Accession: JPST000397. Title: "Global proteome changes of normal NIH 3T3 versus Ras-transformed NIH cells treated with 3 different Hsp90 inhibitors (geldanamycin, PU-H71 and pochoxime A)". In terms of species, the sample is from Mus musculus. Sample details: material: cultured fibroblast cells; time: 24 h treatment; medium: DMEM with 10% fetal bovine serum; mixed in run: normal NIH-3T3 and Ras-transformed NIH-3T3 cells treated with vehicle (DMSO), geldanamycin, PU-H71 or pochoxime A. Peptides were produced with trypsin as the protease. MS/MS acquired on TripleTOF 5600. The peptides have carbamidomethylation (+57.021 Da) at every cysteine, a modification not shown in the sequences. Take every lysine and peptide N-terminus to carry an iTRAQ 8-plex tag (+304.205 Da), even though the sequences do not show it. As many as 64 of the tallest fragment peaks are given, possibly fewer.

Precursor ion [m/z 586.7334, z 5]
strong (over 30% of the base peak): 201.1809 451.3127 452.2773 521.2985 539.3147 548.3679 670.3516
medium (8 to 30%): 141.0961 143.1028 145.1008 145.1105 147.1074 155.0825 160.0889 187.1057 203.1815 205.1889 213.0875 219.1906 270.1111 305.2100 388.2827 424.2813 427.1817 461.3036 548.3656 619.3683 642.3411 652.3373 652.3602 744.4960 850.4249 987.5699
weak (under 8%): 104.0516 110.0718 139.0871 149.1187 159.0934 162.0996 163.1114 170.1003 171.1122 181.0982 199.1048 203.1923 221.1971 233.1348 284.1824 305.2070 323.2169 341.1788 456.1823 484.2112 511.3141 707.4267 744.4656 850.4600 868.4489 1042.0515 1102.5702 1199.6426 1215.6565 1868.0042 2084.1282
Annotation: 451.3127: y1 | 548.3679: y2 | 424.2813: y5²⁺ | 452.2773: b1 | 539.3147: b2 | 670.3516: b3 | 868.4489: b5 | 707.4267: b7²⁺ | 1042.0515: b14²⁺ | 521.2985: b2-H2O | 652.3373: b3-H2O | 511.3141: a2 | 155.0825: internal GP | 187.1057: internal VS | 213.0875: internal PD | 427.1817: internal PDVD | 619.3683: internal KGE | 104.0516: imm M | 305.2100: whole tag
Peptide call: FSMPTLKGEGPDVDVSLPK
Estimated confidence: 0.90
Formula: C111[13C]21H217N30[15N]3O38S
Monoisotopic mass: 2928.6399 Da
Protein match: AHNAK nucleoprotein (Ahnak, E9Q616)
Residues: 1133-1151
Protein's organism: Mus musculus
Precursor neutral mass: 2928.631 Da
Residues whose order the peaks leave open: P4-T5, L6-K7, G8-D14, V15-L17